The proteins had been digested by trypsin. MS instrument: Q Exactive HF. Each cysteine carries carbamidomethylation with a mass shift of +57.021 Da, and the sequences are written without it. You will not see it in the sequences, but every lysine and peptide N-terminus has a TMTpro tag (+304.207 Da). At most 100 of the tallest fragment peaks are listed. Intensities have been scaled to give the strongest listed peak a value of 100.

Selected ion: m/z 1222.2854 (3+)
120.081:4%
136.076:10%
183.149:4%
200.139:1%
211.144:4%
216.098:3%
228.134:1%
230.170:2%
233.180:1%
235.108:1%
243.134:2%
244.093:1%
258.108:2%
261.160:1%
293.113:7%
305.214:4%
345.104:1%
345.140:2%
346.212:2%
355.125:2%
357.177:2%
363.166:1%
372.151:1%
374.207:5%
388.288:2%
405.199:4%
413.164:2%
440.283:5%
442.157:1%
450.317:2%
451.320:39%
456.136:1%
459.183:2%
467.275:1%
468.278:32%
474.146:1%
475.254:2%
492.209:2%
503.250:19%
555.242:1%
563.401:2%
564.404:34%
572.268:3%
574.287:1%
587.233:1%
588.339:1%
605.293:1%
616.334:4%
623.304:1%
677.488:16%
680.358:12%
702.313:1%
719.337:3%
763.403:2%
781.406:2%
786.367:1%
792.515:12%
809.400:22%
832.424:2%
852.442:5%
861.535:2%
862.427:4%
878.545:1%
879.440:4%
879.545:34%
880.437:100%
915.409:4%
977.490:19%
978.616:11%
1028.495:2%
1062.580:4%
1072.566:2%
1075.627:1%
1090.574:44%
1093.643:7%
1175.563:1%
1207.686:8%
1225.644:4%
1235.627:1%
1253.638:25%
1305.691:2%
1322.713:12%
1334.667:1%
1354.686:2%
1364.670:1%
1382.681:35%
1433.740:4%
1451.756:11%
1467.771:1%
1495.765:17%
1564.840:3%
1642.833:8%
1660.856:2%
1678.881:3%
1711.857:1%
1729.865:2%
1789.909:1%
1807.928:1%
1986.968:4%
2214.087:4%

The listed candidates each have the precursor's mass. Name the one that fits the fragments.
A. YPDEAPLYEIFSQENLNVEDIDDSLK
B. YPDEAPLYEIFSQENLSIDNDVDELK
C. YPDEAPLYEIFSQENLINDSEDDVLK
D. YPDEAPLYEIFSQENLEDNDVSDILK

(D)
Ion matches (b and y): 19 for A, 19 for B, 19 for C and 26 for D.

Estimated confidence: near certain
What each peak is: 880.437 [b5], 1090.574 [b7], 451.320 [y1], 1382.681 [b9], 879.545 [y5], 564.404 [y2], 468.278 [b1], 1253.638 [b8], 809.400 [b4], 977.490 [b6], 503.250 [int(PLYE)], 1495.765 [b10], 677.488 [y3], 1322.713 [y9], 792.515 [y4], 680.358 [b3], 978.616 [y6], 1451.756 [y10], 136.076 [Imm-Y], 1207.686 [y8], 1642.833 [b11], 1093.643 [y7], 293.113 [int(YE)], 852.442 [a5], 374.207 [int(PLY)], 211.144 [int(PL)], 2214.087 [b16], 1986.968 [b14], 862.427 [b5-H2O], 1062.580 [a7], 305.214 [intact tag], 120.081 [Imm-F], 616.334 [int(PLYEI)], 1433.740 [y10-H2O], 1225.644 [a8], 183.149 [int(PL-CO)], 1678.881 [y12], 216.098 [int(SQ)], 1564.840 [y11], 345.140 [int(SQE)], 258.108 [int(QE)], 1729.865 [b12], 492.209 [int(FSQE)], 1072.566 [b7-H2O], 781.406 [a4], 763.403 [int(PLYEIF)], 357.177 [int(ENL)], 861.535 [y5-H2O], 413.164 [int(PDEA)], 1354.686 [a9], 459.183 [int(SQEN)], 243.134 [int(EI)], 1305.691 [y9-NH3], 1711.857 [b12-H2O], 345.104 [int(DND)], 372.151 [int(QEN)], 474.146 [int(EDND)], 1807.928 [y13], 228.134 [int(NL)], 1364.670 [b9-H2O], 244.093 [int(EN)], 1467.771 [a10], 261.160 [int(IF)], 1789.909 [y13-H2O], 235.108 [int(FS)], 1235.627 [b8-H2O], 1075.627 [y7-H2O], 200.139 [int(NL-CO)], 363.166 [int(FSQ)], 623.304 [int(PDEAPL)]